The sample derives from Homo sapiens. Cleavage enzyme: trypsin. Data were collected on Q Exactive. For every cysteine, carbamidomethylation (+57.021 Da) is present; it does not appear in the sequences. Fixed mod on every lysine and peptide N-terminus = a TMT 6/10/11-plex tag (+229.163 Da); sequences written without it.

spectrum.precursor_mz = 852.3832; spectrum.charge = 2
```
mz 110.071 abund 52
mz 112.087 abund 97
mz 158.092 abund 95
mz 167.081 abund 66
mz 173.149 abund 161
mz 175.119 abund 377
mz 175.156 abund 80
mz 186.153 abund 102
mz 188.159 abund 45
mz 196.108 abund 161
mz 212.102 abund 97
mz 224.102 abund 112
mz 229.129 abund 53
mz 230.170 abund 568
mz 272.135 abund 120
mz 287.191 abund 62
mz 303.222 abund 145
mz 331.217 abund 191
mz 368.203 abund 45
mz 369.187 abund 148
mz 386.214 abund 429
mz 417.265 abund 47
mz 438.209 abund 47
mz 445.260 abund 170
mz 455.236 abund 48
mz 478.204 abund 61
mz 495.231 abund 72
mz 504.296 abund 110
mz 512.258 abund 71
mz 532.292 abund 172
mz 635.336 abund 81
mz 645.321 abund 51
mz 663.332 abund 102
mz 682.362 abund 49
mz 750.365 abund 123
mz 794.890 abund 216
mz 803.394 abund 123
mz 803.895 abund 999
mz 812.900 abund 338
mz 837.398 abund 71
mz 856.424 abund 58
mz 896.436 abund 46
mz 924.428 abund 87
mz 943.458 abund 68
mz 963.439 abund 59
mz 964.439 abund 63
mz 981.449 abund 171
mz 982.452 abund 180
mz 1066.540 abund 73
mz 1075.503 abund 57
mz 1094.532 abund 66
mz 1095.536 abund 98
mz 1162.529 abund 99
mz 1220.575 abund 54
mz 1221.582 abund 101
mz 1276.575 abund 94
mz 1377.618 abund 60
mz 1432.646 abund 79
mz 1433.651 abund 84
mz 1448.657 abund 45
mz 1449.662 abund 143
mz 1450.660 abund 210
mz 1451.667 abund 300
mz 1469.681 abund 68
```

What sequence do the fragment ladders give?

Precursor at m/z 852.3832 and 2+, hence neutral mass 1702.752 Da.

b ladder, starting at 1.007 for a proton, read from the N-terminus:
b1 331.217: +330.210 = T with the terminal +229.16
b2 445.260: +114.043 = N
b3 532.292: +87.032 = S
b4 663.332: +131.040 = M
b5 750.365: +87.033 = S
b6 837.398: +87.033 = S
b7 924.428: +87.030 = S
b8 981.449: +57.021 = G
b9 1094.532: +113.083 = L/I
Last b ion to MH+ minus water: 591.22 = an open gap

Reading, N- to C-terminus: TNSMSSSGL{591.22} (unresolved stretches are given as masses). Read L as L or I.

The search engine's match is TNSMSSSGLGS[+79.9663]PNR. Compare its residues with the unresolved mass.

Gap 591.22 -> GS[+79.9663]PNR (591.217)
The whole peptide comes to 1702.755 Da, against 1702.752 measured.

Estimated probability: 99%
What each peak is:
m/z 112.087: R-NH3 immonium
m/z 158.092: y1-NH3
m/z 175.119: y1
m/z 230.170: cleaved tag
m/z 272.135: y2-NH3
m/z 303.222: a1
m/z 331.217: b1
m/z 368.203: y3-H2O
m/z 369.187: y3-NH3
m/z 386.214: y3
m/z 417.265: a2
m/z 445.260: b2
m/z 455.236: y4-H3PO4
m/z 504.296: a3
m/z 512.258: y5-H3PO4
m/z 532.292: b3
m/z 635.336: a4
m/z 645.321: b4-H2O
m/z 663.332: b4
m/z 682.362: y7-H3PO4
m/z 750.365: b5
m/z 803.394: p-H3PO4++
m/z 837.398: b6
m/z 856.424: y9-H3PO4
m/z 896.436: a7
m/z 924.428: b7
m/z 943.458: y10-H3PO4
m/z 963.439: b8-H2O
m/z 964.439: b8-H2O isotope
m/z 981.449: b8
m/z 982.452: b8 isotope
m/z 1066.540: a9
m/z 1094.532: b9
m/z 1220.575: b11-H3PO4